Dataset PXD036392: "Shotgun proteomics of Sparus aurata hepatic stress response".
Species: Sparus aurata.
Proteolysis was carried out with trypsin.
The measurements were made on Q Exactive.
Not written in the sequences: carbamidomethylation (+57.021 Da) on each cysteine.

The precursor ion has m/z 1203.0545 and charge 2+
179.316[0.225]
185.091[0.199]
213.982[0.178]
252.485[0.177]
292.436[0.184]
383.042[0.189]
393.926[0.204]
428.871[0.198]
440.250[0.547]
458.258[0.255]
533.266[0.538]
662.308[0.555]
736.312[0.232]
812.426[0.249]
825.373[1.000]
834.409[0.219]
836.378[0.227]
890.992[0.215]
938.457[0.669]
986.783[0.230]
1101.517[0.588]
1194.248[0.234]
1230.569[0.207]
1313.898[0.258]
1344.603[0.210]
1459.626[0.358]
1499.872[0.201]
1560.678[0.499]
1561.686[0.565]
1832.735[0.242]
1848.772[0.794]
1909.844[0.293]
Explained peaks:
m/z 440.250: b5-H2O+
m/z 458.258: b5+
m/z 533.266: y4+
m/z 662.308: y5+
m/z 825.373: y6+
m/z 938.457: y7+
m/z 1101.517: y8+
m/z 1230.569: y9+
m/z 1344.603: y10+
m/z 1459.626: y11+
m/z 1560.678: y12+
m/z 1561.686: y12+ isotope
m/z 1848.772: y14+
Call: VVTTGVCQTDNEYLYETEQR - firm, 99%
Molecular formula: C101H157N27O39S
Theoretical neutral mass: 2404.0853 Da
Precursor error: +3.8 ppm
Intensity explained: 62%
Source protein: Alcohol dehydrogenase 5-like (LOC115569221, A0A671YHK2)
Location: 72-91
Taxon: Sparus aurata